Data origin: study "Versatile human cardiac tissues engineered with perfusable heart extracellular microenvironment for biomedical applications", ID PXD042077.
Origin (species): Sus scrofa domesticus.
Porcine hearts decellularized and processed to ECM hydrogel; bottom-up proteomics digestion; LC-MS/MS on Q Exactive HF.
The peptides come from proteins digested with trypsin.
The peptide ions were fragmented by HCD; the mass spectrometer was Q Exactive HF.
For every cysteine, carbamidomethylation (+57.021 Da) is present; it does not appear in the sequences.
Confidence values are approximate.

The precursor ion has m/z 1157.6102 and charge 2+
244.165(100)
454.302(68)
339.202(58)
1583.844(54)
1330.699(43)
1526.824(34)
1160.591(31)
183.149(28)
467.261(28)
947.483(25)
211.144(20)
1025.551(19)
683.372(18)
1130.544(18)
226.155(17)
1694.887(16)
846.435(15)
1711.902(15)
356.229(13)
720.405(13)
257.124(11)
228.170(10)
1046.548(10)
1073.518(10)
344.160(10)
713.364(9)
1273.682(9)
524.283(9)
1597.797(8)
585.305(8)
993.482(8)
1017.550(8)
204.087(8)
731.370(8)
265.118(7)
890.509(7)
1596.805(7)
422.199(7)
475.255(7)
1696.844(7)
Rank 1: YTPLQQGPVGINVTYGGDPIPK
Match confidence: very high
Modifications: none
Elemental formula: C106H164N26O32
Calculated mass: 2313.2005 Da
Share of listed intensity explained: 85%
Organism: Sus scrofa
Observed mass: 2313.206 Da
Residues whose order the peaks leave open: Y1-T2, P3-L4, P8-V9, G16-D18, P19-I20, P21-K22
Peak assignments: int PL-CO 183.15 | int PL 211.14 | y2-H2O 226.16 | y2 244.17 | int QQ 257.12 | b2 265.12 | int PLQ 339.20 | b3-H2O 344.16 | y4 454.30 | int PLQQ 467.26 | b4 475.26 | int PLQQG 524.28 | b5-H2O 585.31 | y7 683.37 | b6-H2O 713.36 | b6 731.37 | y8 846.44 | y9 947.48 | y20^2 1025.55 | y10 1046.55 | y11 1160.59 | y12 1273.68 | y13 1330.70 | y15 1526.82 | y16 1583.84 | y17-NH3 1694.89 | y17 1711.90